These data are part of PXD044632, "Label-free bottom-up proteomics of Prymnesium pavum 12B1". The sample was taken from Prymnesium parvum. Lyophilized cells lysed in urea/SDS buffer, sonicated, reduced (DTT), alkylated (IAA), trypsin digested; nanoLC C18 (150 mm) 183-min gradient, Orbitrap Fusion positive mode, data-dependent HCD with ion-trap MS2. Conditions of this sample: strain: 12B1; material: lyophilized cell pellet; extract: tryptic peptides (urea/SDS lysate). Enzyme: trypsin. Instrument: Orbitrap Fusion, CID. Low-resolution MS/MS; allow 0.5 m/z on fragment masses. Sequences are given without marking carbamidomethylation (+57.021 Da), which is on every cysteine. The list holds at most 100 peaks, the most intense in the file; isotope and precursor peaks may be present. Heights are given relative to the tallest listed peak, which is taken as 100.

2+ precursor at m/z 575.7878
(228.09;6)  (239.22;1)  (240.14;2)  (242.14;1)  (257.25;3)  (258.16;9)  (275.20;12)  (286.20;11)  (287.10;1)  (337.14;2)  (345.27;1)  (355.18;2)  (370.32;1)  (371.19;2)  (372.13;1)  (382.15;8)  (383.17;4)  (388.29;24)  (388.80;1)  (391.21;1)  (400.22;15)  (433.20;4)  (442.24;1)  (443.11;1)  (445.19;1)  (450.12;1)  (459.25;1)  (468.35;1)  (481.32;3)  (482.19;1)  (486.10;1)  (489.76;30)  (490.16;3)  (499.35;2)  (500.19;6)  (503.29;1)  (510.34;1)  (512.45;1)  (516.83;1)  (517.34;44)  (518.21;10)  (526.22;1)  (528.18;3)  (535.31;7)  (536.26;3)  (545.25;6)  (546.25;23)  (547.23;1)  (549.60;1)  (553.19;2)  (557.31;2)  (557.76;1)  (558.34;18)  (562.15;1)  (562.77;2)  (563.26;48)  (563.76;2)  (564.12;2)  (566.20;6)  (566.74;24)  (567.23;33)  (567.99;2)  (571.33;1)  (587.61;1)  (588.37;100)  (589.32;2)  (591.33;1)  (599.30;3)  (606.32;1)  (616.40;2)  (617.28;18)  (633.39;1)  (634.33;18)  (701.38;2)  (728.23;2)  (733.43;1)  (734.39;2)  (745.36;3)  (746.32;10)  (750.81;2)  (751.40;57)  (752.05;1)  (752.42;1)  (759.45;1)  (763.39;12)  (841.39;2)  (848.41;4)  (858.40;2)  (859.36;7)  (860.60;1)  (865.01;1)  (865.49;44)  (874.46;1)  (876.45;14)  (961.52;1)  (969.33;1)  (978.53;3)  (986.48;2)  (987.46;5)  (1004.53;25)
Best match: GDLNYAEIQK
ID confidence: firm, 99%
Other candidates: nothing close
PTMs: none | Calculated monoisotopic mass: 1149.5666 Da | Precursor error: -4.8 ppm | Matched intensity: 80% | Backbone bonds with an ion: 8 of 9 | Source protein: ADF-H domain-containing protein (AB1Y20_012498, A0AB34ILJ6) | Stretches of unproven order: G1-D2
Explained peaks:
275.20  y2 +QK
388.29  y3 +I
517.34  y4 +E
588.37  y5 +A
751.40  y6 +Y
865.49  y7 +N
433.20  y7²⁺
978.53  y8 +L
489.76  y8²⁺
286.20  b3 +GDL
400.22  b4 +N
563.26  b5 +Y
634.33  b6 +A
763.39  b7 +E
876.45  b8 +I
1004.53  b9 +Q
257.25  y2-H2O
734.39  y6-NH3
382.15  b4-H2O
545.25  b5-H2O
546.25  b5-NH3
617.28  b6-NH3
745.36  b7-H2O
746.32  b7-NH3
858.40  b8-H2O
859.36  b8-NH3
986.48  b9-H2O
987.46  b9-NH3
535.31  a5
258.16  a3 or y2-NH3
567.23  precursor-H2O²⁺
518.21  y4 isotope
547.23  b5-NH3 isotope
589.32  y5 isotope